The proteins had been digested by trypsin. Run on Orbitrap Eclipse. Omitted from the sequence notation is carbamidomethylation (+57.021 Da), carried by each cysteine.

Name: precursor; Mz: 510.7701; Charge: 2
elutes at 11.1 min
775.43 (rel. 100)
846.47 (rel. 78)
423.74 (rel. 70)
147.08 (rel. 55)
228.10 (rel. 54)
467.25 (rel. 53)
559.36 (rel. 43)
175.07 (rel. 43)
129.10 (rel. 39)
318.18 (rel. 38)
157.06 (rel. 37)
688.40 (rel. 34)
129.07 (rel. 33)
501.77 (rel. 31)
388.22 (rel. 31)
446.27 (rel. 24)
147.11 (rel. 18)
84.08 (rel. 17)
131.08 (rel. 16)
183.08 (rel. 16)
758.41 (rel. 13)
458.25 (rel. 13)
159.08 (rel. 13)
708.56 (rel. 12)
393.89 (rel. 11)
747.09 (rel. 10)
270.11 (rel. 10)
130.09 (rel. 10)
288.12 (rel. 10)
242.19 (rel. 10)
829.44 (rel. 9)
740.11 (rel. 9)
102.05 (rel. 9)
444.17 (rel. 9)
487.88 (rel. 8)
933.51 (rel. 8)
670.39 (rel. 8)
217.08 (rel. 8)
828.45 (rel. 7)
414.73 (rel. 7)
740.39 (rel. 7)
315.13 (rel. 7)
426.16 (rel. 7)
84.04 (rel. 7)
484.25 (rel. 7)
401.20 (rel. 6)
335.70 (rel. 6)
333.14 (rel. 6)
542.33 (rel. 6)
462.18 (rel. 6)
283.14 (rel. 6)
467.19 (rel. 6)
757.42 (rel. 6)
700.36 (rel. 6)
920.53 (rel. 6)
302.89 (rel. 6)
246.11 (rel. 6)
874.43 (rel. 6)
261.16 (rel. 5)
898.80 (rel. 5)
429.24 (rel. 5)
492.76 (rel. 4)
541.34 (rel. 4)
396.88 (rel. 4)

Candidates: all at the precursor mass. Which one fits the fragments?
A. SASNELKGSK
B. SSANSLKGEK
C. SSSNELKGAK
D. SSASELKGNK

Candidate D, SSASELKGNK.

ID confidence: 99%
Peak annotations:
- y1, 147.11
- y2, 261.16
- y3, 318.18
- y4, 446.27
- y5, 559.36
- y6, 688.40
- y7, 775.43
- y7²⁺, 388.22
- y8, 846.47
- y8²⁺, 423.74
- y9, 933.51
- y9²⁺, 467.25
- b2, 175.07
- b3, 246.11
- b4, 333.14
- b5, 462.18
- b9, 874.43
- y1-H2O, 129.10
- y1-NH3, 130.09
- y4-NH3, 429.24
- y5-NH3, 542.33
- y6-H2O, 670.39
- y6-H2O²⁺, 335.70
- y7-H2O, 757.42
- y7-NH3, 758.41
- y8-H2O, 828.45
- y8-NH3, 829.44
- y8-H2O²⁺, 414.73
- y9-H2O²⁺, 458.25
- b2-H2O, 157.06
- b3-H2O, 228.10
- b4-H2O, 315.13
- b5-H2O, 444.17
- a2, 147.08
- prec-H2O²⁺, 501.77
- int(SA-CO), 131.08
- int(SA), 159.08
- int(SE), 217.08
- int(LK), 242.19
- int(ASE-H2O), 270.11
- int(ASE), 288.12
- int(ASEL), 401.20
- imm E-H2O, 84.04
- imm K-NH3, 84.08
- imm E, 102.05